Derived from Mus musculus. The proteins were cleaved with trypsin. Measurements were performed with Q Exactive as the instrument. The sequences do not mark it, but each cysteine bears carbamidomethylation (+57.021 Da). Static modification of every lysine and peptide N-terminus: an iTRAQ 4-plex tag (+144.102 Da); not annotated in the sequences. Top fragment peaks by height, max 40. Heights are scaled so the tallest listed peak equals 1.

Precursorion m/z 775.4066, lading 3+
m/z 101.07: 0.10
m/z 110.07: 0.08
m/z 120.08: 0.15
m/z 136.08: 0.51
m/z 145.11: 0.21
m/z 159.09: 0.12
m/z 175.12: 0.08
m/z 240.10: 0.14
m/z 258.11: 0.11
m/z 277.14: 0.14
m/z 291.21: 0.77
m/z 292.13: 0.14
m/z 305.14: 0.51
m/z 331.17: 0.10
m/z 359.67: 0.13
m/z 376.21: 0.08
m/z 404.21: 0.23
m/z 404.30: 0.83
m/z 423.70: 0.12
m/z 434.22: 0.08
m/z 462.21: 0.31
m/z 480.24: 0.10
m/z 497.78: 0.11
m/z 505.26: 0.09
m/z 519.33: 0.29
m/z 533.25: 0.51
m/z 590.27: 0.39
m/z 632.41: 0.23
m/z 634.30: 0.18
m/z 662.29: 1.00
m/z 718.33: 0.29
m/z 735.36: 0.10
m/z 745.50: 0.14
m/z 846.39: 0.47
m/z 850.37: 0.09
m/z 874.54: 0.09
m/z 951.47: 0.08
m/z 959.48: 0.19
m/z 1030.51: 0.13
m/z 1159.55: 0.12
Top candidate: DAMQQQLAEYQELLDIK
ID confidence: near certain, 99%
PTMs: only the fixed ones
Mass error: +0.3 ppm
Explained intensity: 59%
Cleavages seen: 14 of 16
Organism: Mus musculus
Precursor neutral mass: 2323.198 Da
Order not fixed by the main ion series: D1-A2, Y10-Q11
Marked peaks: imm(Q) 101.07, imm(Y) 136.08, cleaved tag 145.11, int. QE-H2O 240.10, int. QE 258.11, y(1) 291.21, int. YQ 292.13, b(2) 331.17, y(2) 404.30, a(3) 434.22, b(3) 462.21, y(3) 519.33, b(4) 590.27, y(4) 632.41, b(5) 718.33, y(5) 745.50, b(6) 846.39, y(6) 874.54, b(7) 959.48, b(8) 1030.51, b(9) 1159.55